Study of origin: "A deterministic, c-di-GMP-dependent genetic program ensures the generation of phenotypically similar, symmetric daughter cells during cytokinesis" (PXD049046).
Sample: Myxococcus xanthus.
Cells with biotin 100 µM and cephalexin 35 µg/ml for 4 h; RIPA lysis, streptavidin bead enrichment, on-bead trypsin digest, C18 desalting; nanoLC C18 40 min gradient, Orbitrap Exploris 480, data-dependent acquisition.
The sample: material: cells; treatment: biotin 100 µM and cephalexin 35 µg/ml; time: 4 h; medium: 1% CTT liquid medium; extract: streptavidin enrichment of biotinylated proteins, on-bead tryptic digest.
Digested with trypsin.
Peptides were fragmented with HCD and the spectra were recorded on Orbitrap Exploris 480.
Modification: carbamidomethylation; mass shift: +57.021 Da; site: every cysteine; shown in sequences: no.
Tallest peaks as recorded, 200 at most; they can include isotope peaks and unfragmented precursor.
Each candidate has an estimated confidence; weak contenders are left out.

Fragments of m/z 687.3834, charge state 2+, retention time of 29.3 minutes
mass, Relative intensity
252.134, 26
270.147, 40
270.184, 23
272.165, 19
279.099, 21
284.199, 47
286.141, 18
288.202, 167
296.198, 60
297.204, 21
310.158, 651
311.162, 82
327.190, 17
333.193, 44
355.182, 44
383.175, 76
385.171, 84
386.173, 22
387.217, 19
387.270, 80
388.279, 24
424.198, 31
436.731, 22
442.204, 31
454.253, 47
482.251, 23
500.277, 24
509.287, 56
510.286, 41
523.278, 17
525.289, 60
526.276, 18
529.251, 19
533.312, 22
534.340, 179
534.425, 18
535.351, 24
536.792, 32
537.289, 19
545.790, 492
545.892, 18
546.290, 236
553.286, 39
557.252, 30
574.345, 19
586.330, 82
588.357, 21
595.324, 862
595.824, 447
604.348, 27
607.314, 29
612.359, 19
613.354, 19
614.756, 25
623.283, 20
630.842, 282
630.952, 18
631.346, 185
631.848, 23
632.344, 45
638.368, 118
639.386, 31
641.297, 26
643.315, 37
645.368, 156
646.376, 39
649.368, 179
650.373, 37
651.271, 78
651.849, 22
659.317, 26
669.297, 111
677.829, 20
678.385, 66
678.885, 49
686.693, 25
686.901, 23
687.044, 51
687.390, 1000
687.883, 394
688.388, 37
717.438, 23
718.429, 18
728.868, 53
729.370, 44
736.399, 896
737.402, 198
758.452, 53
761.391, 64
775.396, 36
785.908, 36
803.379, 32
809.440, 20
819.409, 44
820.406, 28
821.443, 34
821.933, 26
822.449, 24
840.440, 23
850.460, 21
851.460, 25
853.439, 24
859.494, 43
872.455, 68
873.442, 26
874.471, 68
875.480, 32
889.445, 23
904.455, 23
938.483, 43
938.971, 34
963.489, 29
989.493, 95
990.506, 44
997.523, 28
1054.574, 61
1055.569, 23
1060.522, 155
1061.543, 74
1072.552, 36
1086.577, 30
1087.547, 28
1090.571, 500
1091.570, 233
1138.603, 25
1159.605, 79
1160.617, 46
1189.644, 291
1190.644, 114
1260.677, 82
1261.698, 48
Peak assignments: 288.20 is y2, 387.27 is y3, 534.34 is y4, 649.37 is y5, 736.40 is y6, 1090.57 is y7, 545.79 is y7 2+, 1189.64 is y8, 595.32 is y8 2+, 1260.68 is y9, 630.84 is y9 2+, 284.20 is b3, 638.37 is b4, 840.44 is b6, 1086.58 is b8, 1072.55 is y7-H2O, 536.79 is y7-H2O 2+, 678.39 is parent-H2O 2+, 525.29 is int AVK[+226.0776], 537.29 is y7-H2O 2+ iso1, 546.29 is y7 2+ iso1, 595.82 is y8 2+ iso1, 631.35 is y9 2+ iso1, 631.85 is y9 2+ iso2, 650.37 is y5 iso1, 678.89 is parent-H2O 2+ iso1, 737.40 is y6 iso1, 1091.57 is y7 iso1, 1190.64 is y8 iso1
Candidates, best first:
* LAVK[+226.0776]SDFVLR (0.90)
Chemical formula: C63H104N16O16S; Mass error: -1.1 ppm; Intensity explained: 50%; Bond coverage: 8 of 9; Observed mass: 1372.752 Da